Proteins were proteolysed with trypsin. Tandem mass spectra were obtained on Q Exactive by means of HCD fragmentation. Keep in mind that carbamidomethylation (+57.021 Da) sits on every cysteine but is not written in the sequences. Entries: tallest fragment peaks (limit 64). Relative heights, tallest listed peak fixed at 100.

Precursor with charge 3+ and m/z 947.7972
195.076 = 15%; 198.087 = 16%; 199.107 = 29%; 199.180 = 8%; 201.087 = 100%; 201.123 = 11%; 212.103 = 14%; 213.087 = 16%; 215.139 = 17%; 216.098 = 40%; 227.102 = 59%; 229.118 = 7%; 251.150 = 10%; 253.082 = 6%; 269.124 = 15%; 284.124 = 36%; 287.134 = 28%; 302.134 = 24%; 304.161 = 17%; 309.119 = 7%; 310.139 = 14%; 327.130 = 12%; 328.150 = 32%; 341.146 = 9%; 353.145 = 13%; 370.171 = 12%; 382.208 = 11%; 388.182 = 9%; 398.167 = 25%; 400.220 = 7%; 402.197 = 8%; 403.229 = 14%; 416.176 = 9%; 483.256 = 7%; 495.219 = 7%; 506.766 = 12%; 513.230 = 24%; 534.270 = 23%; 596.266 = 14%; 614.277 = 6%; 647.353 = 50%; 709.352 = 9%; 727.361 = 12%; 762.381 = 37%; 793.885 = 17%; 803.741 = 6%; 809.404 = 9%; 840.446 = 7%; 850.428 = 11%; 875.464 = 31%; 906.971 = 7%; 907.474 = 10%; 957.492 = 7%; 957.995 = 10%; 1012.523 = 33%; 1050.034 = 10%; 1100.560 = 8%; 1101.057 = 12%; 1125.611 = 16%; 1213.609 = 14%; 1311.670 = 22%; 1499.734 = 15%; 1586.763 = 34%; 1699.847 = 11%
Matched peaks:
201.087	b2
227.102	internal PE
647.353	y5
216.098	internal TN
762.381	y6
284.124	b3-H2O
1586.763	y14
1012.523	y8
328.150	internal PET
875.464	y7
199.107	internal PE-CO
287.134	y2-NH3
398.167	b4-H2O
513.230	b5
302.134	b3
534.270	y4
1311.670	y11
793.885	y14++
304.161	y2
215.139	internal TL
198.087	internal TN-H2O
1125.611	y9
1499.734	y13
212.103	internal NP
403.229	y3
1213.609	y22++
310.139	internal PET-H2O
1101.057	y20++ isotope
506.766	y8++
850.428	y15++
1699.847	y15
201.123	internal IS
1050.034	y19++
251.150	internal LH
957.995	y17++ isotope
907.474	y16++ isotope
416.176	b4
341.146	internal NPE
388.182	a4
1100.560	y20++
495.219	b5-H2O
906.971	y16++
400.220	internal GQTL
229.118	internal LD
957.492	y17++
614.277	internal PETGQT
Interpretation: AETNPETGQTLISGMGELHLDIMVER
Assignment confidence: secure, 99%
Modifications: none
Molecular formula: C119H197N33O43S2
Calculated monoisotopic mass: 2840.3684 Da
Error: +0.5 ppm
Bond coverage: 20 of 25
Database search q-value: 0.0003
Order not shown by the fragments: A1-E2, G8-Q9, G14-M15, G16-E17, E25-R26